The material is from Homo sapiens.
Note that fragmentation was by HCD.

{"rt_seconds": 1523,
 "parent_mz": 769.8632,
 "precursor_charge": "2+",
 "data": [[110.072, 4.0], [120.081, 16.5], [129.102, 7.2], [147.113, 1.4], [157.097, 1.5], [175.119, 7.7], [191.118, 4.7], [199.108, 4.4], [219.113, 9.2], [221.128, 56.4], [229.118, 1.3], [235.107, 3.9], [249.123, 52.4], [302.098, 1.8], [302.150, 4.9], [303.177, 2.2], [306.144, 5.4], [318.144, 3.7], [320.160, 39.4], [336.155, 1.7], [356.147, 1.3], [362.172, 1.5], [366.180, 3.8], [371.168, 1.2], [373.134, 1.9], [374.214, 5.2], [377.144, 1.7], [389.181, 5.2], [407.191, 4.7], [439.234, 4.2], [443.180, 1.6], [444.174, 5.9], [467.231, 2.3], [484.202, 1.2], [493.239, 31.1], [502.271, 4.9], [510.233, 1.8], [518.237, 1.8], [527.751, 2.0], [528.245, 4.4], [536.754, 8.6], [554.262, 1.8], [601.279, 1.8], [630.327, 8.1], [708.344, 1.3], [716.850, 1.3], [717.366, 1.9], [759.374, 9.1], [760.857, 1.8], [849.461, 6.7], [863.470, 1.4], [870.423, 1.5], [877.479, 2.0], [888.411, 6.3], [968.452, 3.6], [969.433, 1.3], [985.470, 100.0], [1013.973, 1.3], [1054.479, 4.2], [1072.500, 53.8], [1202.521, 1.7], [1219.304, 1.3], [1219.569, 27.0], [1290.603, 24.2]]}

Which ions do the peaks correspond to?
{"y1": 175.119, "y2": 303.177, "y3": 374.214, "y4": 502.271, "y5": 630.327, "y6": 759.374, "y7": 888.411, "y8": 985.470, "y8^2": 493.239, "y9": 1072.500, "y9^2": 536.754, "y10": 1219.569, "y11": 1290.603, "b2": 249.123, "b3": 320.160, "b4": 467.231, "b5": 554.262, "y9-H2O^2": 527.751, "y9-NH3^2": 528.245, "y10-H2O^2": 601.279, "b3-H2O": 302.150, "a2": 221.128, "a4": 439.234, "prec-H2O^2": 760.857, "FA-CO internal": 191.118, "FA internal": 219.113, "FS internal": 235.107, "AFS internal": 306.144, "PEE internal": 356.147, "FAF internal": 366.180, "SPEE internal": 443.180, "PEEQ internal": 484.202, "imm(F)": 120.081}

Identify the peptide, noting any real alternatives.
TFAFSPEEQQAQR 0.99

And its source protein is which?
Cell surface hyaluronidase CEMIP2 (CEMIP2, Q9UHN6), residues 59 to 71.